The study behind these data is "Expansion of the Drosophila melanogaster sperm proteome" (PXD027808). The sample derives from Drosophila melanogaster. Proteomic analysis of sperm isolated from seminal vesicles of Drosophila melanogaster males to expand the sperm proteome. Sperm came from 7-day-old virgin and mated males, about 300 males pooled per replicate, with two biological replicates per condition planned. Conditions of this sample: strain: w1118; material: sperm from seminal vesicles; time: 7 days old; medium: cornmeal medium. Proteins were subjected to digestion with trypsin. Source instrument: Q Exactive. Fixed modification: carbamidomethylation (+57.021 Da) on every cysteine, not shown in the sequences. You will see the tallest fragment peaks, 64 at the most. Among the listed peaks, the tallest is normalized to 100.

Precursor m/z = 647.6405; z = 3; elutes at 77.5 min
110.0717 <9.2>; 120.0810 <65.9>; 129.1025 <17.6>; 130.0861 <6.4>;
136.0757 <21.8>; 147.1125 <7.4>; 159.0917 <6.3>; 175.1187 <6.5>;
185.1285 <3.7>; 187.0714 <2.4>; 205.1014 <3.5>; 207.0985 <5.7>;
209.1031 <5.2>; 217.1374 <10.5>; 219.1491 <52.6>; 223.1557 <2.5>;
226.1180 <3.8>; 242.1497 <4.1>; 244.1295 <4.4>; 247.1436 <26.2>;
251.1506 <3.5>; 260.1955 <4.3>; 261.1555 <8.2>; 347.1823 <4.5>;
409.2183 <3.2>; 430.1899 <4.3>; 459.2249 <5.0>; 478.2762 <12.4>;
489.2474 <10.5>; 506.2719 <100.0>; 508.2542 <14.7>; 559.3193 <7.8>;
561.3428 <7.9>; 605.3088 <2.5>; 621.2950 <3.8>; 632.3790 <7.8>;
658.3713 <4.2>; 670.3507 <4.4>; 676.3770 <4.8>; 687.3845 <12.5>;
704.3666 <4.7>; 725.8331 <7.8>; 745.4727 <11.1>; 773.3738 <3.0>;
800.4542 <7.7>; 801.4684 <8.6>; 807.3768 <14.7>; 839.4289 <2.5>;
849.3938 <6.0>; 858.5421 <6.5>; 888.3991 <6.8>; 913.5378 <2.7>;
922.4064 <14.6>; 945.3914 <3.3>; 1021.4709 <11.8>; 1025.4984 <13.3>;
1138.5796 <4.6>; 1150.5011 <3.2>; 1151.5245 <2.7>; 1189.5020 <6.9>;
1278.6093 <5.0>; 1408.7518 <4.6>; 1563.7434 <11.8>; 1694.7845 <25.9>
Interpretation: FVMLGDKEVDWDPSFR (90%)
Modified residues: none | Calculated mass: 1939.9138 Da | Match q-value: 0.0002 | Stretches of unproven order: F1-V2, G5-D6, K7-E8, S14-F15
Ions assigned: 120.0810 F immonium | 159.0917 W immonium | 175.1187 y(1) | 219.1491 a(2) | 244.1295 int. DK | 247.1436 b(2) | 409.2183 y(3) | 430.1899 int. GDKE | 489.2474 y(4)-NH3 | 506.2719 y(4) | 621.2950 y(5) | 725.8331 y(12)(2+) | 773.3738 y(13)-H2O(2+) | 807.3768 y(6) | 922.4064 y(7) | 1021.4709 y(8) | 1278.6093 y(10) | 1563.7434 y(13) | 1694.7845 y(14)
Likely co-fragmented peptide: HINLPTYGEIIQNAINK, 3+, precursor 646.68. Ions: 147.1125 y(1) | 251.1506 b(2) | 261.1555 y(2) | 478.2762 b(4) | 559.3193 y(5) | 676.3770 b(6) | 1025.4984 b(9) | 1138.5796 b(10)